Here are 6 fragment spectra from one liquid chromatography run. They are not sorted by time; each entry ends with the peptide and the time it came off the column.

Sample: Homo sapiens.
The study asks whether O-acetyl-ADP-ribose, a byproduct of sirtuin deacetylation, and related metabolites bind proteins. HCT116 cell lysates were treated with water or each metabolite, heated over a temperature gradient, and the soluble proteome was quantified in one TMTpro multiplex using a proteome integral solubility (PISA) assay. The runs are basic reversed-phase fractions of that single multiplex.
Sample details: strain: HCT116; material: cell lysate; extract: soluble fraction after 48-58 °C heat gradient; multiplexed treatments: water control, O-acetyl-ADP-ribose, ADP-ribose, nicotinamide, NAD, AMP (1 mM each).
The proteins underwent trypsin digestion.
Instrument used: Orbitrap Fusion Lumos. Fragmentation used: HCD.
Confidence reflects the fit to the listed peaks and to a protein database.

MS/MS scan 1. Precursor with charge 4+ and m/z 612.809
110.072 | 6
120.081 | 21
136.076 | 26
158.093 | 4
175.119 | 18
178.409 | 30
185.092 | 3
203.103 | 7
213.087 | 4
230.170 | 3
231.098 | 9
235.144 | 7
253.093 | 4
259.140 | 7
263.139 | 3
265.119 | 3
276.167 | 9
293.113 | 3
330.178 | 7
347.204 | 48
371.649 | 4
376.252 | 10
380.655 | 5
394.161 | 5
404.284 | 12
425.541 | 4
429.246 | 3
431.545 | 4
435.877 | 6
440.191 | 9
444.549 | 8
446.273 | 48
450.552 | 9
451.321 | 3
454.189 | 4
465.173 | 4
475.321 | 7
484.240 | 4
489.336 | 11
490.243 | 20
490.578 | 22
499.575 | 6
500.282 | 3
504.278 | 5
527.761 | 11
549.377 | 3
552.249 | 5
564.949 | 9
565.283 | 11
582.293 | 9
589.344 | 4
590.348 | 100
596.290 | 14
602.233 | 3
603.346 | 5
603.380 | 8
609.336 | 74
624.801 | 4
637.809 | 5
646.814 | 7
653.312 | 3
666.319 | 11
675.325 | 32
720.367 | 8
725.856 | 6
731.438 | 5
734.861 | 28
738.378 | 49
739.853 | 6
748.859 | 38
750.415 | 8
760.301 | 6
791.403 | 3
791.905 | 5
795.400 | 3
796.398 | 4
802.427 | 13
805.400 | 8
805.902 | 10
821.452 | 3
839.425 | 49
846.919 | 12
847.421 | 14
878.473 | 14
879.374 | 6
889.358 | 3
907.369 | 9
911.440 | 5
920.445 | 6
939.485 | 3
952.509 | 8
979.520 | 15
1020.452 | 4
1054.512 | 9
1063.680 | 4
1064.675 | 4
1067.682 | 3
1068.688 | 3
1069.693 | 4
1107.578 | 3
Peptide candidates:
* (+304.21)-VADPDHDHTGFLTEYVATR - high
Peaks accounted for:
* 110.072 = immonium H
* 120.081 = immonium F
* 136.076 = immonium Y
* 158.093 = y(1)-NH3
* 175.119 = y(1)
* 185.092 = internal DP-CO
* 203.103 = internal TE-CO
* 213.087 = internal DP
* 231.098 = internal TE
* 235.144 = internal YV-CO
* 253.093 = internal DH
* 259.140 = y(2)-NH3
* 263.139 = internal YV
* 265.119 = internal EY-CO
* 276.167 = y(2)
* 293.113 = internal EY
* 330.178 = y(3)-NH3
* 347.204 = y(3)
* 394.161 = internal TEY
* 404.284 = b(1)
* 429.246 = y(4)-NH3
* 431.545 = b(9) 3+
* 446.273 = y(4)
* 450.552 = b(10) 3+
* 465.173 = internal DPDH
* 475.321 = b(2)
* 499.575 = b(11) 3+
* 527.761 = b(7) 2+
* 590.348 = b(3)
* 596.290 = b(8) 2+
* 602.233 = internal PDHDH
* 609.336 = y(5)
* 637.809 = b(9)-H2O 2+
* 646.814 = b(9) 2+
* 666.319 = b(10)-H2O 2+
* 675.325 = b(10) 2+
* 720.367 = y(6)-H2O
* 738.378 = y(6)
* 739.853 = b(11)-H2O 2+
* 748.859 = b(11) 2+
* 796.398 = b(12)-H2O 2+
* 802.427 = b(5)
* 805.400 = b(12) 2+
* 805.902 = b(12) 2+ M+1
* 839.425 = y(7)
* 846.919 = b(13)-H2O 2+
* 847.421 = b(13)-H2O 2+ M+1
* 911.440 = b(14)-H2O 2+
* 920.445 = b(14) 2+
* 939.485 = b(6)
* 952.509 = y(8)
* 1054.512 = b(7)
Eluted at 39.9 min

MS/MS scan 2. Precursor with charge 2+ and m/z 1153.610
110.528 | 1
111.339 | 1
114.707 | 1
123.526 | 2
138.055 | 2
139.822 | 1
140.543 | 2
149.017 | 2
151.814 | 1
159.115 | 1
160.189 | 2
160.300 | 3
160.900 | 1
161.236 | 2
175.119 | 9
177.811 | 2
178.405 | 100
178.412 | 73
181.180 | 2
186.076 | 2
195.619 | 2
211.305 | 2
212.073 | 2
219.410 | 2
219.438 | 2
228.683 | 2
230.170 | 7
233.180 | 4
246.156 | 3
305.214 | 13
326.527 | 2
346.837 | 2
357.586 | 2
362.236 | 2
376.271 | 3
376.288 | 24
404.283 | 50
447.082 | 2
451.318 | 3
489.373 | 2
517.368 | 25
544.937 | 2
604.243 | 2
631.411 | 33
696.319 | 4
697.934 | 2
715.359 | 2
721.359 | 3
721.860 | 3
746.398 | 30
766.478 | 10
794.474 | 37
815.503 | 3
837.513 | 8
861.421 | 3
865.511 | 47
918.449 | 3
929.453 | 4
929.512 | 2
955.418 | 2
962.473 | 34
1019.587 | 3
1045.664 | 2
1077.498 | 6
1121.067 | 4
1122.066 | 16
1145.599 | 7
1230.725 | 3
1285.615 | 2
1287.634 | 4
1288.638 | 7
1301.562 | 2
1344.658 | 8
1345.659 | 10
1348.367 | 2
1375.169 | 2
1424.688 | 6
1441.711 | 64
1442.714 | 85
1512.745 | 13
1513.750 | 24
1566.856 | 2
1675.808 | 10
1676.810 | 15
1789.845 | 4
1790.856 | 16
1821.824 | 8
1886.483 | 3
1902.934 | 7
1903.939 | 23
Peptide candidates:
* (+304.21)-VLNYAPGPLDTDMQQLAR - high
Peaks accounted for:
* 175.119 = y(1)
* 246.156 = y(2)
* 305.214 = intact tag
* 376.288 = a(1)
* 404.283 = b(1)
* 489.373 = a(2)
* 517.368 = b(2)
* 631.411 = b(3)
* 721.359 = y(13) 2+
* 721.860 = y(13) 2+ M+1
* 746.398 = y(6)
* 766.478 = a(4)
* 794.474 = b(4)
* 837.513 = a(5)
* 861.421 = y(7)
* 865.511 = b(5)
* 962.473 = y(8)
* 1019.587 = b(7)
* 1077.498 = y(9)
* 1287.634 = y(11)
* 1344.658 = y(12)
* 1345.659 = y(12) M+1
* 1424.688 = y(13)-NH3
* 1441.711 = y(13)
* 1442.714 = y(13) M+1
* 1512.745 = y(14)
* 1513.750 = y(14) M+1
* 1675.808 = y(15)
* 1676.810 = y(15) M+1
* 1789.845 = y(16)
* 1902.934 = y(17)
Eluted at 80.4 min

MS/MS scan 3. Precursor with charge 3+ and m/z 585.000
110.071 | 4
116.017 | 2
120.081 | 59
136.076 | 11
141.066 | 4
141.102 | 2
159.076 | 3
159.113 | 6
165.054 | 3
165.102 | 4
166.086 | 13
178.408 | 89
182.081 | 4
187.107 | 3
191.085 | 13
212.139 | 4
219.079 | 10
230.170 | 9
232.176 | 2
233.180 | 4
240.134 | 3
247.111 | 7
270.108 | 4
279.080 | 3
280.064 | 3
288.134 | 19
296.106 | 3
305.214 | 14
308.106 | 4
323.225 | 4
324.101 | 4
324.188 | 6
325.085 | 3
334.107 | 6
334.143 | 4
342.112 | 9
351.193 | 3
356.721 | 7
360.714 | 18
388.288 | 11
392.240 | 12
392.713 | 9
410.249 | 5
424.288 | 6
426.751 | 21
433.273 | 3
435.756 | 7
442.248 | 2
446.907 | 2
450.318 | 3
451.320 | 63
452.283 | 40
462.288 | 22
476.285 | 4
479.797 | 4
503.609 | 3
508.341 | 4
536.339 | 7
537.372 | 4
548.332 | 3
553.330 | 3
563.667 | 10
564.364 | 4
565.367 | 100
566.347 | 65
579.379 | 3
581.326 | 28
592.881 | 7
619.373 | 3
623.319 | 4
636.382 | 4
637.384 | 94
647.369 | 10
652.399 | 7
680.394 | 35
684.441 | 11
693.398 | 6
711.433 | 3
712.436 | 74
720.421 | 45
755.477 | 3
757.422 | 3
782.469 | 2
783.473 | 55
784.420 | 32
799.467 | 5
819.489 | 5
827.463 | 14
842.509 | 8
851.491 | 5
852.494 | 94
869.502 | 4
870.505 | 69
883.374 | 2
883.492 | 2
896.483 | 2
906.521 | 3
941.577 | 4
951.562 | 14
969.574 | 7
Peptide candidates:
* (+304.21)-FLFASVM(+15.99)ADK(+304.21) - high
Peaks accounted for:
* 120.081 = immonium F
* 141.066 = internal AS-H2O
* 159.076 = internal AS
* 159.113 = internal SV-CO
* 187.107 = internal SV
* 191.085 = internal M(+15.99)A-CO
* 219.079 = internal M(+15.99)A
* 247.111 = internal VM(+15.99)
* 305.214 = intact tag
* 334.107 = internal M(+15.99)AD
* 334.143 = internal SVM(+15.99)
* 360.714 = y(4)-CH4SO 2+
* 392.713 = y(4) 2+
* 410.249 = y(5)-CH4SO 2+
* 424.288 = a(1)
* 442.248 = y(5) 2+
* 451.320 = y(1)
* 452.283 = b(1)
* 537.372 = a(2)
* 548.332 = y(2)-H2O
* 563.667 = precursor-CH4SO 3+
* 565.367 = b(2)
* 566.347 = y(2)
* 619.373 = y(3)-H2O
* 637.384 = y(3)
* 684.441 = a(3)
* 712.436 = b(3)
* 720.421 = y(4)-CH4SO
* 755.477 = a(4)
* 783.473 = b(4)
* 784.420 = y(4)
* 819.489 = y(5)-CH4SO
* 842.509 = a(5)
* 852.494 = b(5)-H2O
* 870.505 = b(5)
* 883.492 = y(5)
* 906.521 = y(6)-CH4SO
* 941.577 = a(6)
* 951.562 = b(6)-H2O
* 969.574 = b(6)
Eluted at 77.5 min

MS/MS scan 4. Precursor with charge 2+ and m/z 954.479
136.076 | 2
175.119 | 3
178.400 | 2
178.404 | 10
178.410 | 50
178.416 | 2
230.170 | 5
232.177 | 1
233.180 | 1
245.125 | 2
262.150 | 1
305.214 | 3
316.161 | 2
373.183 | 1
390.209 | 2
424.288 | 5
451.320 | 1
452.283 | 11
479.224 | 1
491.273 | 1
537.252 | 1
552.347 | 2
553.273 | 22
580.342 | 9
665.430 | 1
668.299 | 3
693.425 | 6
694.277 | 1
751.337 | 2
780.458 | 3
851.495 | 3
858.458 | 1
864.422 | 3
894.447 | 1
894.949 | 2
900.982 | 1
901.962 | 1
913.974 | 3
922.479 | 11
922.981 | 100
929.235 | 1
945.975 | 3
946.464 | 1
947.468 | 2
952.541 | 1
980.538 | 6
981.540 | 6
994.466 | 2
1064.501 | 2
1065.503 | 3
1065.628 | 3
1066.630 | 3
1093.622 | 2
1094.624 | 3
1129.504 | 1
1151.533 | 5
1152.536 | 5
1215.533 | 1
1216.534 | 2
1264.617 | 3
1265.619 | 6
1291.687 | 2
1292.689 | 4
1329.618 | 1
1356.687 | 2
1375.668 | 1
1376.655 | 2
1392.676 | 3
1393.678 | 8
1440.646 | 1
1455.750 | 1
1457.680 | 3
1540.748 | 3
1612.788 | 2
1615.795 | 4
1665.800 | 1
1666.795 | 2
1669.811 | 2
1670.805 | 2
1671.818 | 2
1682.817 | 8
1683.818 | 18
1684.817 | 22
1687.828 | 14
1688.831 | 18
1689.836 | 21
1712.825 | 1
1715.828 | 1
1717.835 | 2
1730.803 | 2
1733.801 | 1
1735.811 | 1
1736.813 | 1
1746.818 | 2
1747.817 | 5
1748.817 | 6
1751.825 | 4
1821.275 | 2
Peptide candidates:
* (+304.21)-FQLSAEIM(+15.99)DYQSR - high
Peaks accounted for:
* 136.076 = immonium Y
* 175.119 = y(1)
* 245.125 = y(2)-NH3
* 262.150 = y(2)
* 305.214 = intact tag
* 373.183 = y(3)-NH3
* 390.209 = y(3)
* 424.288 = a(1)
* 452.283 = b(1)
* 552.347 = a(2)
* 553.273 = y(4)
* 580.342 = b(2)
* 665.430 = a(3)
* 668.299 = y(5)
* 693.425 = b(3)
* 751.337 = y(6)-CH4SO
* 780.458 = b(4)
* 851.495 = b(5)
* 864.422 = y(7)-CH4SO
* 922.479 = precursor-CH4SO 2+
* 952.541 = a(6)
* 980.538 = b(6)
* 981.540 = b(6) M+1
* 1064.501 = y(9)-CH4SO
* 1065.628 = a(7)
* 1066.630 = a(7) M+1
* 1093.622 = b(7)
* 1094.624 = b(7) M+1
* 1151.533 = y(10)-CH4SO
* 1152.536 = y(10)-CH4SO M+1
* 1215.533 = y(10)
* 1264.617 = y(11)-CH4SO
* 1291.687 = b(9)-CH4SO
* 1392.676 = y(12)-CH4SO
* 1715.828 = b(12)-H2O
Eluted at 52.6 min

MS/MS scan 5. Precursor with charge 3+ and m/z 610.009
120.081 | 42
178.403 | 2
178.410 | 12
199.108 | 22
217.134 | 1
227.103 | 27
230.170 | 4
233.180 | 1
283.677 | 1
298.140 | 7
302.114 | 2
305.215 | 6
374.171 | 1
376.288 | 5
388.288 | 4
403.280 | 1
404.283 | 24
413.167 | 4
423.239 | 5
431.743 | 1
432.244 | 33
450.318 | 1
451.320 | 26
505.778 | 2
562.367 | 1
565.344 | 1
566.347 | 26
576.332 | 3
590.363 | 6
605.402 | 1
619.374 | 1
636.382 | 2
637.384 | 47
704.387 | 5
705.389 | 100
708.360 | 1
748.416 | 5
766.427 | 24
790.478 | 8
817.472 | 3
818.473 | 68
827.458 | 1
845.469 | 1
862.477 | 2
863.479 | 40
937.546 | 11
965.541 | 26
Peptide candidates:
* (+304.21)-VWDLFPEADK(+304.21) - high
Peaks accounted for:
* 120.081 = immonium F
* 199.108 = internal PE-CO
* 227.103 = internal PE
* 283.677 = y(2) 2+
* 298.140 = internal PEA
* 302.114 = internal WD
* 305.215 = intact tag
* 374.171 = internal FPE
* 376.288 = a(1)
* 404.283 = b(1)
* 413.167 = internal PEAD
* 423.239 = y(5)-H2O 2+
* 432.244 = y(5) 2+
* 451.320 = y(1)
* 505.778 = y(6) 2+
* 562.367 = a(2)
* 566.347 = y(2)
* 590.363 = b(2)
* 619.374 = y(3)-H2O
* 637.384 = y(3)
* 705.389 = b(3)
* 748.416 = y(4)-H2O
* 766.427 = y(4)
* 790.478 = a(4)
* 818.473 = b(4)
* 845.469 = y(5)-H2O
* 863.479 = y(5)
* 937.546 = a(5)
* 965.541 = b(5)
Eluted at 84.2 min

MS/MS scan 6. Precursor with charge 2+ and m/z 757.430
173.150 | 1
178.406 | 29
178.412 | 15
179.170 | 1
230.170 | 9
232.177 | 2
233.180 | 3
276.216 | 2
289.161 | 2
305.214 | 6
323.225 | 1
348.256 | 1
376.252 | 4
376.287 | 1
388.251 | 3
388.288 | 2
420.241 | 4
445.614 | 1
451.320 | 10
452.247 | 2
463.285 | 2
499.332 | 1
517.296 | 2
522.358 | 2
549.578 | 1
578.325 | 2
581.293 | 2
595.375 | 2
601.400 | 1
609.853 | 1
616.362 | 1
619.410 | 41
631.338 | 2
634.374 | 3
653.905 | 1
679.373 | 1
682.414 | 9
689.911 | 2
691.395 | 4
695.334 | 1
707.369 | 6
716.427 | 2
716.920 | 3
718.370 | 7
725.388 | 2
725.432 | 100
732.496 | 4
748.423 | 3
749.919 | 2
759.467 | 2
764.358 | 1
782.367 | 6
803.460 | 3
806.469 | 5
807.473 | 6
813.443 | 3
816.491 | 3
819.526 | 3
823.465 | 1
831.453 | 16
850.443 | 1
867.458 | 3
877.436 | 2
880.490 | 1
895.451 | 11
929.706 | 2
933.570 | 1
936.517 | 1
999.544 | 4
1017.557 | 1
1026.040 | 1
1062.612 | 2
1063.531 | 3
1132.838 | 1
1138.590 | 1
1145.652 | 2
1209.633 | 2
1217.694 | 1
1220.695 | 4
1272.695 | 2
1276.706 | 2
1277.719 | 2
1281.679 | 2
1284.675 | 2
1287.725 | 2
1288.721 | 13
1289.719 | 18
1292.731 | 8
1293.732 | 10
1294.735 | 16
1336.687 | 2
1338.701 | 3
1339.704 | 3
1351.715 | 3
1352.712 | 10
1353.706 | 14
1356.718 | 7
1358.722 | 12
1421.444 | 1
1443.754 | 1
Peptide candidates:
* (+304.21)-M(+15.99)ENSLPAK(+304.21) - high
Peaks accounted for:
* 305.214 = intact tag
* 451.320 = y(1)
* 452.247 = b(1)
* 517.296 = b(2)-CH4SO
* 522.358 = y(2)
* 581.293 = b(2)
* 601.400 = y(3)-H2O
* 619.410 = y(3)
* 631.338 = b(3)-CH4SO
* 695.334 = b(3)
* 718.370 = b(4)-CH4SO
* 725.432 = precursor-CH4SO 2+
* 732.496 = y(4)
* 748.423 = precursor-H2O 2+
* 764.358 = b(4)-H2O
* 782.367 = b(4)
* 819.526 = y(5)
* 831.453 = b(5)-CH4SO
* 867.458 = a(5)
* 877.436 = b(5)-H2O
* 895.451 = b(5)
* 933.570 = y(6)
* 999.544 = b(7)-CH4SO
* 1062.612 = y(7)
Eluted at 14.0 min